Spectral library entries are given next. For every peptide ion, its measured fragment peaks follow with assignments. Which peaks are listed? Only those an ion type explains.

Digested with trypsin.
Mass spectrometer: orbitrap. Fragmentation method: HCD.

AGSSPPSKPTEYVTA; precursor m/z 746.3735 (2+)
101.071 76 a2
129.067 184 b2
136.076 999 immonium Y
173.093 114 y2-H2O
191.104 780 y2
198.088 200 b3-H2O
216.098 150 b3
272.161 111 y3-H2O
282.146 78 int SPP
285.121 252 b4-H2O
303.131 70 b4
313.188 104 int PSK
328.152 72 int PTE
382.174 75 b5-H2O
400.184 66 b5
410.242 528 int PPSK
491.216 82 int PTEY
712.362 89 b8
1039.512 312 b11
1189.616 169 y11
1202.574 176 b12
Probability: 0.99